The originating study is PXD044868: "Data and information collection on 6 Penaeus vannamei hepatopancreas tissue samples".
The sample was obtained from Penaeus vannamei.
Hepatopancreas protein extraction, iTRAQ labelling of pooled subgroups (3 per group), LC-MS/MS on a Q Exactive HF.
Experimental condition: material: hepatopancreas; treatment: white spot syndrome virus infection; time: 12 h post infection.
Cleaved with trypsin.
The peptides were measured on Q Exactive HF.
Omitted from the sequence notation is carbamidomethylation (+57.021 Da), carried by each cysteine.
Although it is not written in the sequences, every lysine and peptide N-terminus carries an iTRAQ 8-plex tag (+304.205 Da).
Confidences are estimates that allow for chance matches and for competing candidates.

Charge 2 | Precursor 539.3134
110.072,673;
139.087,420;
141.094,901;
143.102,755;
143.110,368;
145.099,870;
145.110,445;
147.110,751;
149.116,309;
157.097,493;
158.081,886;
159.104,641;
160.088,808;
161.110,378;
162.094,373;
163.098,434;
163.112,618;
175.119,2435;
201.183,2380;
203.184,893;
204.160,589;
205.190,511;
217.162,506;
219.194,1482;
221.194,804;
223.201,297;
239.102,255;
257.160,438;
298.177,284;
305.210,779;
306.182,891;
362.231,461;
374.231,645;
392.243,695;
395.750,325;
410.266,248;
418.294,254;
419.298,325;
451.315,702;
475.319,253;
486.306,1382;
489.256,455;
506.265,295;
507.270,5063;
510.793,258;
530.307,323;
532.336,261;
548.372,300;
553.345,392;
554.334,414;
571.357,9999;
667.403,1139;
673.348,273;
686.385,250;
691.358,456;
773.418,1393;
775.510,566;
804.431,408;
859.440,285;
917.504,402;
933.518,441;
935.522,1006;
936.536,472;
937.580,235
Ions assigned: 175.12 [y1], 571.36 [y5], 686.39 [y6], 392.24 [b1], 507.27 [b2], 691.36 [b4], 257.16 [y2-NH3], 553.35 [y5-H2O], 554.33 [y5-NH3], 673.35 [b4-H2O], 530.31 [p-H2O(2+)], 298.18 [internal PSI]
First choice: SDPSIVR
Certainty: probable
PTMs: only the fixed ones
Precursor error: -1.0 ppm
Matched intensity: 40%
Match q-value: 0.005
From protein: Putative Ca2+ sensor (C7M84_016142, A0A423SNS5)
Taxon: Penaeus vannamei